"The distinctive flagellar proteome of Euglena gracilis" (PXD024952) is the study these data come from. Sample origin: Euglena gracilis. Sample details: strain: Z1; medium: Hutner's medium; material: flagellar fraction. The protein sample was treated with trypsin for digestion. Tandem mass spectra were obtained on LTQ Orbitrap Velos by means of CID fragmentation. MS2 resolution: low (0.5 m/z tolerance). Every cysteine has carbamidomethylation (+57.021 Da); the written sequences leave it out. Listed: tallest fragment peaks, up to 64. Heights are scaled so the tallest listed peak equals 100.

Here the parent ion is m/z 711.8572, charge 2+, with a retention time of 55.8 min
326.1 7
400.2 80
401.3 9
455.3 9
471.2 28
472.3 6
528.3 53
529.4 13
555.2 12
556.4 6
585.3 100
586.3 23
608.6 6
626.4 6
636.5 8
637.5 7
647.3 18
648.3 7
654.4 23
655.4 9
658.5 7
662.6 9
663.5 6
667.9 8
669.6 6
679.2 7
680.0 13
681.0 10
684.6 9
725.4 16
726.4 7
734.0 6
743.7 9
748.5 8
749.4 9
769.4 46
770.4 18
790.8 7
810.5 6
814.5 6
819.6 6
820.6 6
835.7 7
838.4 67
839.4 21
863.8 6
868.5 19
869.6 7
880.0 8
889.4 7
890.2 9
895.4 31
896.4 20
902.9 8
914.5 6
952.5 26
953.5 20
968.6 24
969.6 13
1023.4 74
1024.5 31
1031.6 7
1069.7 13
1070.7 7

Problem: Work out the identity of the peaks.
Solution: y3 400.2, y4 471.2, y5 528.3, y6 585.3, y8 769.4, y9 868.5, y10 1031.6, b4 555.2, b6 725.4, b7 838.4, b8 895.4, b9 952.5, b10 1023.4, a5 626.4, a7 810.5, b5 or y12++ 654.4, y3 isotope 401.3, y4 isotope 472.3, y5 isotope 529.4, y6 isotope 586.3, b6 isotope 726.4, y8 isotope 770.4, b7 isotope 839.4, y9 isotope 869.6, b8 isotope 896.4, b9 isotope 953.5, b10 isotope 1024.5

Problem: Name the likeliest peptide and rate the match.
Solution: DFEYVALGGAPQR (0.99)

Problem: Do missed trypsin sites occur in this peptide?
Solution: None.

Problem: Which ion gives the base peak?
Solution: At m/z 585.3: y6, corresponding to the last 6 residues (GGAPQR), charge 1+.

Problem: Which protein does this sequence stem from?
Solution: Beta-1,3-glucan phosphorylase (LDP2, A0A8D5B407), residues 1087 to 1099.

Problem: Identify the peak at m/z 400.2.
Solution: Assignment for m/z 400.2: y3, i.e. the last 3 residues (PQR), charge 1+.